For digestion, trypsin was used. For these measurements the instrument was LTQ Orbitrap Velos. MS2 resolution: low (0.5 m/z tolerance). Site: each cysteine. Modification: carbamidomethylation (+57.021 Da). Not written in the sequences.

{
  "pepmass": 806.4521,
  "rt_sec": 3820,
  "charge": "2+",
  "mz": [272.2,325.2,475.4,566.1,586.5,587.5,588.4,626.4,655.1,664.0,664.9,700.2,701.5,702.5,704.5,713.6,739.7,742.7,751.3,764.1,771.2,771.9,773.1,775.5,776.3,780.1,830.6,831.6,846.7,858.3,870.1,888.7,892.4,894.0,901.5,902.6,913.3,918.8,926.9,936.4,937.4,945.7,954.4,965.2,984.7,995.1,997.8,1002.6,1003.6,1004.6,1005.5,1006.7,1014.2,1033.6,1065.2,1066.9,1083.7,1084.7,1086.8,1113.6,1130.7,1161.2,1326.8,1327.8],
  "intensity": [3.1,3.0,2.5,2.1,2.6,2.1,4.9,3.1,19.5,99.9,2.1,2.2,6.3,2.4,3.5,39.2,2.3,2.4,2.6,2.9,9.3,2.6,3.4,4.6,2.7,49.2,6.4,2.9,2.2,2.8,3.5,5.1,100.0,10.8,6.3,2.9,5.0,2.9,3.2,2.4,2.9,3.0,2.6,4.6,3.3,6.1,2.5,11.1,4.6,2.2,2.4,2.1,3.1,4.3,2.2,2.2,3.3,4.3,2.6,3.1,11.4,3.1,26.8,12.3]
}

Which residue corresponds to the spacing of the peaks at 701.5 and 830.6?
Spacing 129.1 -> glutamate (E), residue mass 129.0.

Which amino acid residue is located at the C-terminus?
The residue is lysine (K).

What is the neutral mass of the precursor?
It comes to 1610.890 Da, via (m/z − 1.00728) × 2.

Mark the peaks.
y4 475.4
y5 588.4
y12-H2O++ 655.1
y12++ 664.0
y6 701.5
y6 isotope 702.5
y13++ 713.6
y7 830.6
y7 isotope 831.6
y8 901.5
y8 isotope 902.6
y9 1002.6
y9 isotope 1003.6
y10-NH3 1113.6
y10 1130.7
y12 1326.8
y12 isotope 1327.8

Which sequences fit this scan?
1. SVVPVQTAEILQEAK, high

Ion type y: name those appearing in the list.
y4, y5, y6, y7, y8, y9, y10, y12 and y13.